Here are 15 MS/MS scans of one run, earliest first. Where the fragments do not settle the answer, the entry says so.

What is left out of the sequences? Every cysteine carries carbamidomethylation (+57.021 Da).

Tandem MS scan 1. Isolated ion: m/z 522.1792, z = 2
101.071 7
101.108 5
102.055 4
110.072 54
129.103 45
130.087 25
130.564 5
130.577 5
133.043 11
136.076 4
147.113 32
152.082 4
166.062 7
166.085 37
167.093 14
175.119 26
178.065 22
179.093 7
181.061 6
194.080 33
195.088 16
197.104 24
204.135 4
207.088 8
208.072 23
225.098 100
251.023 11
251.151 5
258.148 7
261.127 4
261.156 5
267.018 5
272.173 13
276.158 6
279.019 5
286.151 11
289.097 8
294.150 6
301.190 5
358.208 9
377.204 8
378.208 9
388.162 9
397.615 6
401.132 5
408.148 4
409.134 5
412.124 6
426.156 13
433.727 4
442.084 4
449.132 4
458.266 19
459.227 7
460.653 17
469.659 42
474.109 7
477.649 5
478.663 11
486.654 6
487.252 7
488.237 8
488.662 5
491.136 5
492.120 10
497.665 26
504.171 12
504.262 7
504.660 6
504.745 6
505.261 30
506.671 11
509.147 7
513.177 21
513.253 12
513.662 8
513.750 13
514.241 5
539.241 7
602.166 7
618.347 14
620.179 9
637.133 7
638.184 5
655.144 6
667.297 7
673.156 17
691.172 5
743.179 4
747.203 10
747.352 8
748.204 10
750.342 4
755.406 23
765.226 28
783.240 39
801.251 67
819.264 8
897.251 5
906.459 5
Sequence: no reliable match

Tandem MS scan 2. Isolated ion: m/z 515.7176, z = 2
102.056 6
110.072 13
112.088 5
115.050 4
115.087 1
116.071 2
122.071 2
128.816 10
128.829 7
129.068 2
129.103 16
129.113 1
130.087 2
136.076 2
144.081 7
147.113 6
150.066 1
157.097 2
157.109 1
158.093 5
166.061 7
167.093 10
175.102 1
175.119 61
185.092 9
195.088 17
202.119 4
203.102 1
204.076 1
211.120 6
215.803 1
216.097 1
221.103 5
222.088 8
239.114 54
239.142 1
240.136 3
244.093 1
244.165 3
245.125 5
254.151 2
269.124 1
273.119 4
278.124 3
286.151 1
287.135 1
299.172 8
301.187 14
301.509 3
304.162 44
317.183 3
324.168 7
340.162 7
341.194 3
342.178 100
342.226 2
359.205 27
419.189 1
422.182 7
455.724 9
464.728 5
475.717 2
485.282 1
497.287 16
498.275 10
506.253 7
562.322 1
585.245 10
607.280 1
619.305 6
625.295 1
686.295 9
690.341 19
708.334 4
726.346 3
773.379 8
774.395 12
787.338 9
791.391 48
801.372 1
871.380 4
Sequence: GGETTYSCR, more likely than not
What each peak is: y1 175.119, y4 585.245, y6 787.338, y5 686.295, y3 422.182, imm. E 102.056, imm. R-NH3 112.088, y1-NH3 158.093, b2 115.050, imm. Y 136.076, y1-H2O 157.109, imm. R 129.113, b3 244.093, a3 216.097

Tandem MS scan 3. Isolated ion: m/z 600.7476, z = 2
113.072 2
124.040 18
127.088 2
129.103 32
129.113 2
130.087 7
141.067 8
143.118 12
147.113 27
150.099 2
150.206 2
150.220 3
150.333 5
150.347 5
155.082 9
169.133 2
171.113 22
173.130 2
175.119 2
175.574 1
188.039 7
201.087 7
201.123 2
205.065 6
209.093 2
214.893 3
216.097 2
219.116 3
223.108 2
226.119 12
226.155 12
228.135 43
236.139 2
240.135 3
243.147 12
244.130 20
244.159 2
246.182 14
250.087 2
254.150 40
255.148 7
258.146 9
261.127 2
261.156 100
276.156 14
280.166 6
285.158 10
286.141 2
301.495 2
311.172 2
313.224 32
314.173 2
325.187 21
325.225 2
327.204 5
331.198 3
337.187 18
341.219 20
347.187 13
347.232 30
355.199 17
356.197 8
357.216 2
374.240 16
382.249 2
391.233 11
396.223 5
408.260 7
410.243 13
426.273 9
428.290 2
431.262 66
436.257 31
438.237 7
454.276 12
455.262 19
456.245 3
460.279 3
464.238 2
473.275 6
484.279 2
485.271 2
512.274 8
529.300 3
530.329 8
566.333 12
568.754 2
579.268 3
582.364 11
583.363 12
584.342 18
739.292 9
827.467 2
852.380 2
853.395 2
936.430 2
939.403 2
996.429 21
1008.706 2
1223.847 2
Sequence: GM[Oxidation]GSLCDESTK, highly likely
Precursor mass error: +0.7 ppm
Matched intensity: 12%
Protein: Nucleolar protein 8 (NOL8, A0A8V1A7W3)
What each peak is: y1-H2O 129.103, y1 147.113, y9 996.429, y6 739.292, b2-CH4SO 141.067, y1-NH3 130.087, b2 205.065, y5 579.268, y8 939.403, y7 852.380, y4 464.238

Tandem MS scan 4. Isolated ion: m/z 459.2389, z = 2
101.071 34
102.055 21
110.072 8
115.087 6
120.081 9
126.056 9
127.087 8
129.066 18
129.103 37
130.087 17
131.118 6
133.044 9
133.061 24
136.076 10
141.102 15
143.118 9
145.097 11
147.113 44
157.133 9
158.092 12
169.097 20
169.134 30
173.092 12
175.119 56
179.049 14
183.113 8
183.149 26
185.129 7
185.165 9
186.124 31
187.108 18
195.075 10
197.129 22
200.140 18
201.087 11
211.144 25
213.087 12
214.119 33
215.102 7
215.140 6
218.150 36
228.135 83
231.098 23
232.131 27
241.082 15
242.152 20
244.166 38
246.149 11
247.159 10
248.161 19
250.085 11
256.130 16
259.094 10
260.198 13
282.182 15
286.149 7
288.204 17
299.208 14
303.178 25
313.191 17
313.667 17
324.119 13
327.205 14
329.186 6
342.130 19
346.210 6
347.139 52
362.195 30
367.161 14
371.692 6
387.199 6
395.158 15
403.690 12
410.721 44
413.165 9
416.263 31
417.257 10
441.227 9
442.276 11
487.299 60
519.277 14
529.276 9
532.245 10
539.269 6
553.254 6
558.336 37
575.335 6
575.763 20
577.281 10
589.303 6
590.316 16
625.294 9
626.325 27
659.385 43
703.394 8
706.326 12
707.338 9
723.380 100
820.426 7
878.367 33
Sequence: EETAALQR, almost certain
Precursor mass error: +2.0 ppm
Matched intensity: 21%
What each peak is: y4 487.299, y1 175.119, y6 659.385, y5 558.336, imm. Q 101.071, y3 416.263, y2 303.178, a2 231.098, a1 102.055, b3-H2O 342.130, b2-H2O 241.082, y1-NH3 158.092, b2 259.094, b4-H2O 413.165, y2-NH3 286.149

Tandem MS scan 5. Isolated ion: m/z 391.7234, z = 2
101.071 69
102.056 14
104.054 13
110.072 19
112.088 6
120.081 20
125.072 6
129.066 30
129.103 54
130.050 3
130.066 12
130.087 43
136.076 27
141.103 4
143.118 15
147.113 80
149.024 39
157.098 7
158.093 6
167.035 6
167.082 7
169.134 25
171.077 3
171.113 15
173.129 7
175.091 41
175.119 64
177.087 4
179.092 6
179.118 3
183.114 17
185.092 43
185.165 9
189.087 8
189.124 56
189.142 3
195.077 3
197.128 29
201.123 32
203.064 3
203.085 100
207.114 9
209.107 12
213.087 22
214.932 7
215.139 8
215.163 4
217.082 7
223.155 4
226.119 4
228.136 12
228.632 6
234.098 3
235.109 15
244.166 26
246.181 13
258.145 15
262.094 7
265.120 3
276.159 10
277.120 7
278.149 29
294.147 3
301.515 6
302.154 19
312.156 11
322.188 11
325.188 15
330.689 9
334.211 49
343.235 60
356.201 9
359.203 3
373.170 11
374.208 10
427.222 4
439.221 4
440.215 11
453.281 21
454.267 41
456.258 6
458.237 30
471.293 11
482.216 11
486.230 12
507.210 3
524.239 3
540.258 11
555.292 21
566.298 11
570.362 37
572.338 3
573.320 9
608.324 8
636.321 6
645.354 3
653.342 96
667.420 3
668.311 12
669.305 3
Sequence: DPVQPVK, highly likely
Precursor mass error: -1.5 ppm
Matched intensity: 33%
Protein: Serine/threonine-protein kinase greatwall (MASTL, E1C2I2)
What each peak is: y1 147.113, imm. Q 101.071, y3 343.235, y1-H2O 129.103, y6++ 334.211, y1-NH3 130.087, a2 185.092, y4-NH3 454.267, y5 570.362, b2 213.087, y4-H2O 453.281, internal PVQ 325.188, y2 246.181, b3 312.156, y4 471.293, b4 440.215, y6 667.420, b3-H2O 294.147, b2-H2O 195.077

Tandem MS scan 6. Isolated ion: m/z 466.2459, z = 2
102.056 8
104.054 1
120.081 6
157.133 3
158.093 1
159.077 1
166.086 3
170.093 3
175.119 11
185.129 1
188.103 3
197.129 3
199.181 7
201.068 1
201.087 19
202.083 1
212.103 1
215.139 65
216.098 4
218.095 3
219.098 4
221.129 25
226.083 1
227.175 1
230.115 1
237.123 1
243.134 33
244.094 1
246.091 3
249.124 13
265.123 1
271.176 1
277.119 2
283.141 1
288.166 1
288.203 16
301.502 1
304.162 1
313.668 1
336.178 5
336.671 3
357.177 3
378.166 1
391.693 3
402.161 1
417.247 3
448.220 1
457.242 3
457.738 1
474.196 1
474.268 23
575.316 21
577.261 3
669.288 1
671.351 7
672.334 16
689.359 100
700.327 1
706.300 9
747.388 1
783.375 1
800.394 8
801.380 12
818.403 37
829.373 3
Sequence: LENTGELR, almost certain
Precursor mass error: +0.2 ppm
Matched intensity: 74%
What each peak is: y6 689.359, a2 215.139, y7 818.403, b2 243.134, y4 474.268, y5 575.316, y6-NH3 672.334, y2 288.203, y7-NH3 801.380, y1 175.119, imm. E 102.056, y7-H2O 800.394, y6-H2O 671.351, y6-H2O++ 336.178, internal NT 216.098, y3 417.247, internal NT-CO 188.103, y6-NH3++ 336.671, b3 357.177, precursor-H2O++ 457.242, internal TG 159.077, internal ENTG 402.161, y1-NH3 158.093, internal EN 244.094, y2-NH3 271.176, internal EN-H2O 226.083, precursor-NH3++ 457.738

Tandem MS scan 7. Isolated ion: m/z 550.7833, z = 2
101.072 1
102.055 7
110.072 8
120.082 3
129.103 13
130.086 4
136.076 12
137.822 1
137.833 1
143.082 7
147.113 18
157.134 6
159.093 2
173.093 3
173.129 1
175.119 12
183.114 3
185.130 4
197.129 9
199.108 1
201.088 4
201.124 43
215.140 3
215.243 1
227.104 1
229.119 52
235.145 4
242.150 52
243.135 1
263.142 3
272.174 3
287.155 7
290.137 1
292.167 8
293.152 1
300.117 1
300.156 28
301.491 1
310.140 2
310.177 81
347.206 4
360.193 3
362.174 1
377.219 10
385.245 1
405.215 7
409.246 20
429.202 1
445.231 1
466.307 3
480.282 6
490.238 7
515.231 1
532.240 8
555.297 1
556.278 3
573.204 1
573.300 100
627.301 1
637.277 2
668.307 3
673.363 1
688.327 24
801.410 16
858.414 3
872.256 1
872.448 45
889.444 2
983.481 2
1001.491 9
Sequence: VEALDPETAR, almost certain
Precursor mass error: +1.0 ppm
Matched intensity: 53%
Protein: G-patch domain and KOW motifs-containing protein (GPKOW, A0A8V0XD71)
What each peak is: y5 573.300, b2 229.119, y8 872.448, a2 201.124, b3 300.156, y6 688.327, y7 801.410, y1 175.119, y9 1001.491, y5++ 287.155, imm. E 102.055, internal AL-CO 157.134, internal EA 201.088, y3 347.206, internal AL 185.130, y5-NH3 556.278, internal TA 173.093, y9-H2O 983.481, internal PE-CO 199.108, internal EALD 429.202, internal PE 227.104

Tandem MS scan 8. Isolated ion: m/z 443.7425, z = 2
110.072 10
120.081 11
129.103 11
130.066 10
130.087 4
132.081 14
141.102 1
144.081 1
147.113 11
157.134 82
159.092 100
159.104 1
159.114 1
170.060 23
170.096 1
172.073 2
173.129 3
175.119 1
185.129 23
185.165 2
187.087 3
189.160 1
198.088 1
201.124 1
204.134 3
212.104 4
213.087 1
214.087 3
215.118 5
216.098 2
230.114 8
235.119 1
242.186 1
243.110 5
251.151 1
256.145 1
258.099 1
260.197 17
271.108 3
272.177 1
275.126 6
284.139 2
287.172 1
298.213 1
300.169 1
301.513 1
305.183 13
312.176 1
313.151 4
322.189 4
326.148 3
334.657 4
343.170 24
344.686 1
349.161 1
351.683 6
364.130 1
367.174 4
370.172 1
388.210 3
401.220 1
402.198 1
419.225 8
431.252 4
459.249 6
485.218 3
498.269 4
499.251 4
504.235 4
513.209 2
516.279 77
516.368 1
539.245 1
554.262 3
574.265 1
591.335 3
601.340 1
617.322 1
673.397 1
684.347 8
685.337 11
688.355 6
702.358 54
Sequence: AIWPNTGK, highly likely
Precursor mass error: -0.5 ppm
Matched intensity: 69%
Protein: RAD50-interacting protein 1 (RINT1, A0A8V0Y5Z6)
What each peak is: imm. W 159.092, a2 157.134, y5 516.279, y6 702.358, y6-NH3++ 343.170, b2 185.129, y3 305.183, y1 147.113, y6-NH3 685.337, y1-H2O 129.103, y6-H2O 684.347, y4 419.225, y6++ 351.683, y1-NH3 130.087, y5-H2O 498.269, internal PNT 313.151, y5-NH3 499.251, internal PN 212.104, y2 204.134, internal WP 284.139, internal NT 216.098, y3-H2O 287.172, y4-NH3 402.198, internal WP-CO 256.145, internal IW 300.169, internal NT-H2O 198.088, internal PNTG 370.172, internal IW-CO 272.177

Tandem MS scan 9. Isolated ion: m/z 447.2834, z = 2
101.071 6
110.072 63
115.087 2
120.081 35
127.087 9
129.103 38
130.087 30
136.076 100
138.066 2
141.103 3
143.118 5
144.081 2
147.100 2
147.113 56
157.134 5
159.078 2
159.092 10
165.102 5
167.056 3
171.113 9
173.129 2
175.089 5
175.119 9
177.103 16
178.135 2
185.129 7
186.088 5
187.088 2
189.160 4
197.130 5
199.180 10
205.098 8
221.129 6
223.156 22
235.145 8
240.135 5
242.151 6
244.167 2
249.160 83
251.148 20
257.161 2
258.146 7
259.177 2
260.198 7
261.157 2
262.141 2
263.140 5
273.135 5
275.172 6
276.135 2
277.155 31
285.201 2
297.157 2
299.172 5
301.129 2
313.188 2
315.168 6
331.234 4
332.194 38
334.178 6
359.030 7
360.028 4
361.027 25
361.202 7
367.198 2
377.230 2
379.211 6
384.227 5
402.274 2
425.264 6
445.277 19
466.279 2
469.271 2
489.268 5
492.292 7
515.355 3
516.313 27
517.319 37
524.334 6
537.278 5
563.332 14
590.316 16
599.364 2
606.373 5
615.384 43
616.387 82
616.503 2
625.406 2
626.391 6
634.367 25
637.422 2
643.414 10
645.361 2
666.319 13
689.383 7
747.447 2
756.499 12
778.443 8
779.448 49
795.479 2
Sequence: IHGALAALK, about even; alternatively HIGALAALK, less likely
The order of two neighbouring residues is in doubt.
What each peak is under the best match: imm. H 110.072, y1 147.113, y1-H2O 129.103, y1-NH3 130.087, b7 634.367, a2 223.156, b2 251.148, b6 563.332, y7 643.414, b4-H2O 361.202, b5 492.292, y2 260.198, internal GAL 242.151, y7-NH3 626.391, b4 379.211, a7 606.373, y3 331.234, y5 515.355, y4 402.274, b8 747.447, internal GALA 313.188

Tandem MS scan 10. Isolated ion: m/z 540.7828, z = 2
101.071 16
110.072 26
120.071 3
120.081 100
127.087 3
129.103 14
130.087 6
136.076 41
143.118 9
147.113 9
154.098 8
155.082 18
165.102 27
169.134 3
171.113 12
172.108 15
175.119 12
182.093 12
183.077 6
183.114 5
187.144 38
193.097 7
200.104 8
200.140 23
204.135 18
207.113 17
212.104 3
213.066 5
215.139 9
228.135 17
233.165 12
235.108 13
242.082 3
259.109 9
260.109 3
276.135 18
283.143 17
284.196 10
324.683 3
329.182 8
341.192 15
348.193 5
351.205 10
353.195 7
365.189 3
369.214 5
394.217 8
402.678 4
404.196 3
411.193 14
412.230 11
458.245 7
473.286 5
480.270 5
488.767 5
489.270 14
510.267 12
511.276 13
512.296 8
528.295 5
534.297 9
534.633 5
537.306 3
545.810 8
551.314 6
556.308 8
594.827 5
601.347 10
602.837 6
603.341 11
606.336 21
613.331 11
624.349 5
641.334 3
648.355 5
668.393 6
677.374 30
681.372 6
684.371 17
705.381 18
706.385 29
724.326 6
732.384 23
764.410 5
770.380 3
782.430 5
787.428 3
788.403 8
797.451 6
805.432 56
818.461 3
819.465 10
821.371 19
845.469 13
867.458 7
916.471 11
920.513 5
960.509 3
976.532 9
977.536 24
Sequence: FQQAGFNLR, about even
What each peak is: imm. F 120.081, y7 805.432, y6 677.374, y5 606.336, b2 276.135, imm. Q 101.071, y1 175.119, y8-NH3 916.471, b2-NH3 259.109, y7-NH3 788.403, b3 404.196
Likely interfering peptide: QATINIGTIGHVAHGK (3+), giving y1 147.113, b2 200.104, y2 204.135, y3 341.192, y4 412.230, y6 648.355, y7 705.381, y8 818.461, y10 976.532

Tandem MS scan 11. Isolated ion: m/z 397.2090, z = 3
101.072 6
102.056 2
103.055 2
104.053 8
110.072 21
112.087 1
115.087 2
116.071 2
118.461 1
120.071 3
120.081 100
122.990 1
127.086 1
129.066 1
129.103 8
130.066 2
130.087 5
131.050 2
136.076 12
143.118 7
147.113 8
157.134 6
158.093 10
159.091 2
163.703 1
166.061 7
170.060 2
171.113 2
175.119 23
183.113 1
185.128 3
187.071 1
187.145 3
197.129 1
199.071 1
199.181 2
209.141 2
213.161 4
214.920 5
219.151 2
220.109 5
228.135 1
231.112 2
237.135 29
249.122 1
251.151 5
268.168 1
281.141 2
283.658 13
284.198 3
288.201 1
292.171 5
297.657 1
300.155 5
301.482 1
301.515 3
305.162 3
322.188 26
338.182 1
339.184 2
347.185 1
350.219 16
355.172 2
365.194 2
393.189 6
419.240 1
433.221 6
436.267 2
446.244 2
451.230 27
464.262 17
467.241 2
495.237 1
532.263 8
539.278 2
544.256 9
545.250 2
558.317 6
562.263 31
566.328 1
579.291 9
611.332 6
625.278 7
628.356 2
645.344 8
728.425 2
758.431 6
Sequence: VHLNFQEFR, almost certain
Precursor mass error: +1.0 ppm
Matched intensity: 62%
Protein: Integrator complex subunit 1 (INTS1, A0A8V0Z496)
What each peak is: imm. F 120.081, y4-NH3 562.263, b2 237.135, y3 451.230, y2 322.188, y1 175.119, imm. H 110.072, b4 464.262, b3 350.219, y1-NH3 158.093, y4 579.291, imm. Q 101.072, y3-H2O 433.221, b5 611.332, internal HL 251.151, y2-NH3 305.162, internal HLN 365.194, y4-H2O++ 281.141, a4 436.267, a2 209.141, y5-NH3++ 355.172, imm. E 102.056, imm. R-NH3 112.087, internal LN 228.135, b5-NH3++ 297.657

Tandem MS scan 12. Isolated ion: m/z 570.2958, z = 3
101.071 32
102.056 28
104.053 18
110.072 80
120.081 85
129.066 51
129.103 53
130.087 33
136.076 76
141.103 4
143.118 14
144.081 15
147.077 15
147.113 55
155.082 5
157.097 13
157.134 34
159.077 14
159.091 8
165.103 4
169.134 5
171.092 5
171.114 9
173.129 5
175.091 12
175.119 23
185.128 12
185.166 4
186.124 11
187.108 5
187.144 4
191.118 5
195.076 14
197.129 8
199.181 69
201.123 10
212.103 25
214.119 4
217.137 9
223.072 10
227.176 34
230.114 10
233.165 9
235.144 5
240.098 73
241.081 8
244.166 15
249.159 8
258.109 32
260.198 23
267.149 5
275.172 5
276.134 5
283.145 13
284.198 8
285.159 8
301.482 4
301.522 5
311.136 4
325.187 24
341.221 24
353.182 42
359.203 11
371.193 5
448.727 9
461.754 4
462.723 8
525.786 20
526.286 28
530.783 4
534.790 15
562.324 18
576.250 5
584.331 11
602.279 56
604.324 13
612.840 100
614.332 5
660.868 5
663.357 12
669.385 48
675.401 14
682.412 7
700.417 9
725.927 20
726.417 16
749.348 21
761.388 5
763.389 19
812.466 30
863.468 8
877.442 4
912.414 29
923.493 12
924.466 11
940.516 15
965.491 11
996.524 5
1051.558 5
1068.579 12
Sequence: QQQQQQQNPNNIIK, highly likely
Precursor mass error: +0.2 ppm
Matched intensity: 21%
Protein: Putative uncharacterized protein DDB_G0285031 (DDB_G0285031, Q54NQ8)
What each peak is: b2-NH3 240.098, y1 147.113, y1-H2O 129.103, y1-NH3 130.087, a1 101.071, y7 812.466, y9-NH3++ 526.286, y2 260.198, y8 940.516, y4++ 244.166, y9++ 534.790, y9 1068.579, y8-NH3 923.493, y9-NH3 1051.558, y3++ 187.144

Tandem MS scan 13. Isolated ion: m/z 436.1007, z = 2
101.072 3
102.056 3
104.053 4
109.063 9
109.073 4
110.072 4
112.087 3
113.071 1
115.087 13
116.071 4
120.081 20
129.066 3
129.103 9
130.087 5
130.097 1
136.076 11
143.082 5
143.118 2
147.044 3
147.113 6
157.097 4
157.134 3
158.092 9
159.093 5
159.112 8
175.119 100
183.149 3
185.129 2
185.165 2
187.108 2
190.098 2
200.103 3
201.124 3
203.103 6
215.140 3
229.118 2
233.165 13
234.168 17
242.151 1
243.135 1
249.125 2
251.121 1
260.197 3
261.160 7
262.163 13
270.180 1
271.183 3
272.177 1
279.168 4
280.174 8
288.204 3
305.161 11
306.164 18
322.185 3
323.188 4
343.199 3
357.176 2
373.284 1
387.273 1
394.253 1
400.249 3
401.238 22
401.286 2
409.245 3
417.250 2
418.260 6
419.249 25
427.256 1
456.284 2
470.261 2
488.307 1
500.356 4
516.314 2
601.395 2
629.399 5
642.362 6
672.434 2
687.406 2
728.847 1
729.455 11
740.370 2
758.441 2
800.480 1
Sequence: no peptide assigned

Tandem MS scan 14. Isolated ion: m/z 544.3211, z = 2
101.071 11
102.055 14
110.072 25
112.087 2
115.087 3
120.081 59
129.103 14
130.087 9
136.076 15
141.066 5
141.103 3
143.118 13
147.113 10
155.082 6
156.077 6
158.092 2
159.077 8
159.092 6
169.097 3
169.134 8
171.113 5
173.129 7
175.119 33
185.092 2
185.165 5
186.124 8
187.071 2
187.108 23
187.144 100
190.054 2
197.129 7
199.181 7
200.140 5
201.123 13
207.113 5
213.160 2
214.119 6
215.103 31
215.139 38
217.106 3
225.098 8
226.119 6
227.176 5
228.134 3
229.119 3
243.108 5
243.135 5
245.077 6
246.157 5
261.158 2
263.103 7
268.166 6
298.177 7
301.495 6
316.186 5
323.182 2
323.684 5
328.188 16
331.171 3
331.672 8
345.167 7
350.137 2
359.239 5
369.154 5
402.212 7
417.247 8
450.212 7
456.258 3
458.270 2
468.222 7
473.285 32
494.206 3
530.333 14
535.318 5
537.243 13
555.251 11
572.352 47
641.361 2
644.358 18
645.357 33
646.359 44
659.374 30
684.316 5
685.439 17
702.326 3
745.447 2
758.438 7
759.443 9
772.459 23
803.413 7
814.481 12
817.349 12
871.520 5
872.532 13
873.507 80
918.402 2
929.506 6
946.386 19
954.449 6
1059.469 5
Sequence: TLTLELLER, highly likely
Precursor mass error: -0.8 ppm
Matched intensity: 31%
Protein: Mitogen-activated protein kinase kinase kinase kinase (LOC107055388, A0A8V0Y9Q1)
What each peak is: a2 187.144, y7 873.507, b2 215.139, y1 175.119, y5 659.374, y6 772.459, y4 530.333, imm. E 102.055, y3 417.247, b2-H2O 197.129, b3-H2O 298.177, precursor-H2O++ 535.318, b3 316.186, imm. R-NH3 112.087, y1-NH3 158.092, y5-H2O 641.361
Likely interfering peptide: HSGSVSFDEIVNIAR (3+), giving b2 225.098, y2 246.157, y3 359.239, b4 369.154, b5 468.222, y4 473.285, b6 555.251, y5 572.352, y6 685.439, b7 702.326, y7 814.481, b8 817.349, y8 929.506

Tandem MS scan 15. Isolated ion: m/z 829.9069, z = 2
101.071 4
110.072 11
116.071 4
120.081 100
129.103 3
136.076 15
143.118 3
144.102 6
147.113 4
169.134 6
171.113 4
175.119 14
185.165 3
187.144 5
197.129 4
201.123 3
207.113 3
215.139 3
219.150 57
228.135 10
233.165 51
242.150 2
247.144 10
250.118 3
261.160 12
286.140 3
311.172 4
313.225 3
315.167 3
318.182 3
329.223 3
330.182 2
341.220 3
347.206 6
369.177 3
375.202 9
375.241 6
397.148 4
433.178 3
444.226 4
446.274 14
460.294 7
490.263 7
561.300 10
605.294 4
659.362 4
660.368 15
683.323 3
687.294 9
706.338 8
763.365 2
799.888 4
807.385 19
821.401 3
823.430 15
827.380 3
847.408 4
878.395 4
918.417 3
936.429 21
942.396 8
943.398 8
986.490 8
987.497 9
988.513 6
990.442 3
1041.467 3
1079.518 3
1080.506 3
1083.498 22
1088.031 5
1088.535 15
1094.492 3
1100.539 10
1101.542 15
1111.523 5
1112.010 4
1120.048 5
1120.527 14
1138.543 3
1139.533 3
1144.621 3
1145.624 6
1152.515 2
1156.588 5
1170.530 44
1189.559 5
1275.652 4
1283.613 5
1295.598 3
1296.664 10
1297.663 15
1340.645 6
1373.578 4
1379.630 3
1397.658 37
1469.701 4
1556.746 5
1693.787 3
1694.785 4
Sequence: none found
Seems to contain ions of: FVDGLM[Oxidation]IHSGDPVNYYVDTAVR (3+), giving y1 175.119, b2 247.144, y4 446.274, y5 561.300, y6 660.368, y7 823.430, y8 986.490, y9 1100.539, y11 1296.664

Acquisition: The sample: organism: Gallus gallus; fraction: high-pH fraction 7. Proteolysis: trypsin. Note that the data were acquired on Q Exactive with HCD fragmentation.